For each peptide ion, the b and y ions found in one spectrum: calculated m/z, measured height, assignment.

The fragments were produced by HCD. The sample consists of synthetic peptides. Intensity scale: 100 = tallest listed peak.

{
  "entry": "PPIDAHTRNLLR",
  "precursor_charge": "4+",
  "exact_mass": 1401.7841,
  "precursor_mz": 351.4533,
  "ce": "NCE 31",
  "peaks": [[175.12, 26, "y1"], [195.11, 1, "b2"], [288.20, 5, "y2"], [303.85, 15, "y7+++"], [308.20, 2, "b3"], [327.53, 7, "y8+++"], [336.22, 2, "y5++"], [386.74, 35, "y6++"], [401.29, 2, "y3"], [423.22, 16, "b4"], [435.92, 15, "y11+++"], [455.27, 15, "y7++"], [490.79, 74, "y8++"], [494.26, 2, "b5"], [515.33, 5, "y4"], [548.30, 100, "y9++"], [604.85, 77, "y10++"]]
}

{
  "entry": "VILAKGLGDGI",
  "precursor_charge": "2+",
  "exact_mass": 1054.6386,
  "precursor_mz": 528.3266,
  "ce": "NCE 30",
  "peaks": [[132.10, 9, "y1"], [189.12, 8, "y2"], [213.16, 42, "b2"], [304.15, 2, "y3"], [326.24, 5, "b3"], [422.25, 3, "y9++"], [531.28, 6, "y6"], [659.37, 13, "y7"], [730.41, 27, "y8"], [843.49, 100, "y9"], [867.53, 4, "b9"], [924.55, 4, "b10"], [956.58, 5, "y10"]]
}

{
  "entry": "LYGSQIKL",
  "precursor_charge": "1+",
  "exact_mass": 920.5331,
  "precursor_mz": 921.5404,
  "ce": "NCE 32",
  "peaks": [[260.20, 70, "y2"], [277.15, 72, "b2"], [334.18, 41, "b3"], [373.28, 30, "y3"], [421.21, 25, "b4"], [501.34, 18, "y4"], [549.27, 100, "b5"], [588.37, 13, "y5"], [645.39, 39, "y6"], [662.35, 53, "b6"], [790.45, 14, "b7"], [808.46, 53, "y7"]]
}

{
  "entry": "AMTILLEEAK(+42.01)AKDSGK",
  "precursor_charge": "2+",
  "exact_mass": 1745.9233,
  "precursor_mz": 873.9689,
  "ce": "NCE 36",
  "peaks": [[147.11, 11, "y1"], [203.08, 51, "b2"], [204.13, 3, "y2"], [291.17, 32, "y3"], [304.13, 100, "b3"], [406.19, 25, "y4"], [417.22, 35, "b4"], [530.30, 15, "b5"], [534.29, 42, "y5"], [605.33, 55, "y6"], [665.86, 6, "y12++"], [775.43, 29, "y7"], [846.47, 36, "y8"], [975.51, 35, "y9"], [1104.55, 64, "y10"], [1217.64, 66, "y11"], [1330.72, 35, "y12"]]
}

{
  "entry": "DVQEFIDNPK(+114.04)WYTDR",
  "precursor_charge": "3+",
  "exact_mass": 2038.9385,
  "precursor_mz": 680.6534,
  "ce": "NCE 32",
  "peaks": [[175.12, 19, "y1"], [215.10, 25, "b2"], [290.15, 6, "y2"], [343.16, 22, "b3"], [370.67, 1, "y5++"], [391.19, 25, "y3"], [472.20, 12, "b4"], [491.74, 4, "y6++"], [540.27, 93, "y7++"], [554.26, 59, "y4"], [597.29, 11, "y8++"], [619.27, 6, "b5"], [654.80, 5, "y9++"], [711.34, 5, "y10++"], [732.36, 2, "b6"], [740.34, 100, "y5"], [784.88, 5, "y11++"], [849.40, 2, "y12++"], [913.43, 2, "y13++"], [982.47, 12, "y6"], [1079.53, 56, "y7"], [1193.57, 19, "y8"], [1308.60, 30, "y9"], [1421.68, 7, "y10"], [1568.75, 3, "y11"]]
}

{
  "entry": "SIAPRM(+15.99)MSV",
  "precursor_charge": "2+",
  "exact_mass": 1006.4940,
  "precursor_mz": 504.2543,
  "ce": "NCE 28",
  "peaks": [[118.09, 3, "y1"], [201.12, 54, "b2"], [205.12, 6, "y2"], [272.16, 12, "b3"], [368.68, 8, "y6++"], [369.21, 7, "b4"], [404.20, 12, "y7++"], [639.30, 1, "y5"], [672.35, 15, "b6"], [736.35, 65, "y6"], [803.39, 6, "b7"], [807.39, 100, "y7"], [890.42, 2, "b8"]]
}

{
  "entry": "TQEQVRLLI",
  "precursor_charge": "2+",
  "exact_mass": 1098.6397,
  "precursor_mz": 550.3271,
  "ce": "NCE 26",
  "peaks": [[132.10, 14, "y1"], [230.11, 58, "b2"], [245.19, 11, "y2"], [359.16, 7, "b3"], [371.70, 8, "b6++"], [428.24, 24, "b7++"], [484.78, 18, "b8++"], [487.21, 6, "b4"], [514.37, 20, "y4"], [586.28, 5, "b5"], [613.44, 14, "y5"], [741.50, 24, "y6"], [742.38, 7, "b6"], [855.47, 26, "b7"], [870.54, 100, "y7"], [968.55, 11, "b8"]]
}

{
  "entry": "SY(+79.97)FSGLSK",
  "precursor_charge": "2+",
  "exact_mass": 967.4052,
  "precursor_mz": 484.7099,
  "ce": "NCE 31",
  "peaks": [[147.11, 15, "y1"], [234.14, 44, "y2"], [331.07, 83, "b2"], [347.23, 7, "y3"], [404.25, 22, "y4"], [478.14, 13, "b3"], [491.28, 43, "y5"], [565.17, 2, "b4"], [622.19, 5, "b5"], [638.35, 100, "y6"], [735.27, 2, "b6"], [881.38, 21, "y7"]]
}

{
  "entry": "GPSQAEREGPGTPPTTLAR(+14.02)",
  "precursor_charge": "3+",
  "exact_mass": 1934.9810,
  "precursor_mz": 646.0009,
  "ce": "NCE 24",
  "peaks": [[155.08, 4, "b2"], [242.11, 3, "b3"], [370.17, 3, "b4"], [385.23, 100, "y7++"], [435.76, 4, "y8++"], [456.71, 1, "b9++"], [505.24, 2, "b10++"], [512.79, 6, "y10++"], [533.75, 4, "b11++"], [541.30, 1, "y11++"], [575.35, 1, "y5"], [584.27, 38, "b12++"], [632.80, 7, "b13++"], [672.40, 20, "y6"], [683.88, 3, "y13++"], [726.35, 1, "b7"], [748.40, 11, "y14++"], [769.46, 48, "y7"], [783.92, 21, "y15++"], [847.94, 8, "y16++"], [855.40, 1, "b8"], [870.50, 2, "y8"], [891.46, 16, "y17++"], [912.42, 6, "b9"], [927.53, 3, "y9"], [1024.58, 2, "y10"], [1066.49, 3, "b11"], [1167.54, 31, "b12"]]
}

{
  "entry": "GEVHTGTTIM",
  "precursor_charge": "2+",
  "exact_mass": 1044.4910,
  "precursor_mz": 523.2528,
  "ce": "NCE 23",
  "peaks": [[150.06, 100, "y1"], [187.07, 2, "b2"], [263.14, 20, "y2"], [364.19, 2, "y3"], [392.19, 8, "b8++"], [423.20, 3, "b4"], [448.73, 18, "b9++"], [524.25, 3, "b5"], [581.27, 2, "b6"], [682.32, 7, "b7"], [760.37, 2, "y7"], [783.36, 64, "b8"], [859.43, 2, "y8"], [896.45, 63, "b9"]]
}

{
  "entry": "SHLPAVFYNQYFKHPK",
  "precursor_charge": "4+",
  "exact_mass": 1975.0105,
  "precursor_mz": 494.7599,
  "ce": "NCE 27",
  "peaks": [[147.11, 5, "y1"], [225.10, 9, "b2"], [244.17, 17, "y2"], [303.17, 1, "b6++"], [338.18, 34, "b3"], [376.71, 1, "b7++"], [381.22, 6, "y3"], [408.88, 2, "y9+++"], [410.23, 1, "y6++"], [435.24, 5, "b4"], [457.90, 17, "y10+++"], [458.24, 9, "b8++"], [474.26, 5, "y7++"], [490.92, 2, "y11+++"], [506.27, 69, "b5"], [509.32, 2, "y4"], [531.28, 27, "y8++"], [605.34, 31, "b6"], [612.81, 70, "y9++"], [656.39, 4, "y5"], [686.35, 100, "y10++"], [735.88, 7, "y11++"], [752.41, 3, "b7"], [819.45, 6, "y6"], [947.51, 2, "y7"], [1061.55, 2, "y8"]]
}

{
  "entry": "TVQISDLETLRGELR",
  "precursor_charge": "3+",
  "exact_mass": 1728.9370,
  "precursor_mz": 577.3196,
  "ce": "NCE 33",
  "peaks": [[175.12, 8, "y1"], [201.12, 27, "b2"], [288.20, 24, "y2"], [329.18, 16, "b3"], [422.75, 9, "y7++"], [474.27, 3, "y4"], [487.27, 8, "y8++"], [543.82, 40, "y9++"], [601.33, 14, "y10++"], [644.85, 74, "y11++"], [701.39, 62, "y12++"], [757.41, 40, "b7"], [765.42, 100, "y13++"], [814.95, 2, "y14++"]]
}